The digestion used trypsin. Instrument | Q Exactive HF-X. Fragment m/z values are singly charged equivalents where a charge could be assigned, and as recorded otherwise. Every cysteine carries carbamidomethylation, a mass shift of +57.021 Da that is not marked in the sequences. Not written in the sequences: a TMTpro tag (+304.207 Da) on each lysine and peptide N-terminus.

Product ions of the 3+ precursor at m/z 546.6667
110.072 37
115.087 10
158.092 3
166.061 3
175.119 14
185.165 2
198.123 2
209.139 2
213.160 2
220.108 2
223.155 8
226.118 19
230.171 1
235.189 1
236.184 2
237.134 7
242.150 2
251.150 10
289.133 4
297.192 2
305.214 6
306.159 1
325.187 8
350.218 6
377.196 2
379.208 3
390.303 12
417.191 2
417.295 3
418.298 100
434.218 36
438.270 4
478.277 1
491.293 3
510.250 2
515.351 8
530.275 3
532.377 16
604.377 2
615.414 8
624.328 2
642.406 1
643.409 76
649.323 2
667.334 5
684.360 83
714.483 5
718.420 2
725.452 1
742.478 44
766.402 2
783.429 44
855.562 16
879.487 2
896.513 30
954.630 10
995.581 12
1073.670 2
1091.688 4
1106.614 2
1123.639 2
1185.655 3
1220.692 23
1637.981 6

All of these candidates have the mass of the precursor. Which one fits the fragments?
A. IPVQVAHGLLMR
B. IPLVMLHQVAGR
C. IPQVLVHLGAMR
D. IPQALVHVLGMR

C fits best. Matches (b and y ions) = 8 for A, 5 for B, 17 for C and 8 for D.

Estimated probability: 99%
Annotation: 110.072 is immonium H | 158.092 is y1-NH3 | 175.119 is y1 | 185.165 is internal-VL-CO | 198.123 is internal-PQ-CO | 209.139 is internal-VH-CO | 213.160 is internal-VL | 223.155 is internal-HL-CO | 226.118 is internal-PQ | 237.134 is internal-VH | 242.150 is internal-LGA | 251.150 is internal-HL | 289.133 is y2-NH3 | 305.214 is cleaved tag | 306.159 is y2 | 325.187 is internal-PQV | 350.218 is internal-LVH | 377.196 is y3 | 379.208 is internal-HLGA | 390.303 is a1 | 417.191 is y4-NH3 | 418.298 is b1 | 434.218 is y4 | 438.270 is internal-PQVL | 515.351 is b2 | 530.275 is y5-NH3 | 615.414 is a3 | 643.409 is b3 | 667.334 is y6-NH3 | 684.360 is y6 | 714.483 is a4 | 725.452 is b4-NH3 | 742.478 is b4 | 766.402 is y7-NH3 | 783.429 is y7 | 855.562 is b5 | 879.487 is y8-NH3 | 896.513 is y8 | 954.630 is b6 | 995.581 is y9 | 1073.670 is b7-H2O | 1091.688 is b7 | 1106.614 is y10-NH3 | 1123.639 is y10 | 1220.692 is y11 | 1637.981 is prec